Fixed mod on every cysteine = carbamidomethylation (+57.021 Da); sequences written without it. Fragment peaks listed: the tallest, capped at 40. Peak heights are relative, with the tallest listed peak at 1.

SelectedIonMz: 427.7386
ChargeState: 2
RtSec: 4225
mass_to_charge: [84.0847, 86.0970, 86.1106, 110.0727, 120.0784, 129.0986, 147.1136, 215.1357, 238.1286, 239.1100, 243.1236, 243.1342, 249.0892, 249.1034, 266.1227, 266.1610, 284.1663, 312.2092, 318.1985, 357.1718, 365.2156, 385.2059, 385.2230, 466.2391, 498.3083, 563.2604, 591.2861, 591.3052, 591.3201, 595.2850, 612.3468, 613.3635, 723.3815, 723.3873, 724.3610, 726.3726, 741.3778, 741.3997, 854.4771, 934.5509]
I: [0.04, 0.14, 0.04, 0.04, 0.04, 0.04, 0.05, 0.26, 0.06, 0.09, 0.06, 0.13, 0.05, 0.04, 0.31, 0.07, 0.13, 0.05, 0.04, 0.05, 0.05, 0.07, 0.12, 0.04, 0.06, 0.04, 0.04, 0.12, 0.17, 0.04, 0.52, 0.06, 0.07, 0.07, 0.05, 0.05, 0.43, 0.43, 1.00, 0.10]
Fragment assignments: 147.1136: y1 +K; 284.1663: y2 +H; 385.2230: y3 +T; 498.3083: y4 +I; 612.3468: y5 +N; 741.3997: y6 +E; 243.1342: b2 +IE; 357.1718: b3 +N; 266.1610: y2-H2O; 723.3815: y6-H2O; 724.3610: y6-NH3; 215.1357: a2; 854.4771: p; 466.2391: internal NITH; 86.0970: imm L/I; 110.0727: imm H
Proposed peptide: IENITHK
Confidence: 99%
Monoisotopic mass: 853.4658 Da; Precursor mass error: -3.6 ppm; Matched intensity: 60%; Cleavages seen: 6 of 6; Species: Helicobacter pylori; Observed mass: 853.463 Da; Residues whose order the peaks leave open: none

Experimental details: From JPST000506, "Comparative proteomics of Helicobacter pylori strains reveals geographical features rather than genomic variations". Experimental condition: organism: Helicobacter pylori. For digestion, trypsin was used.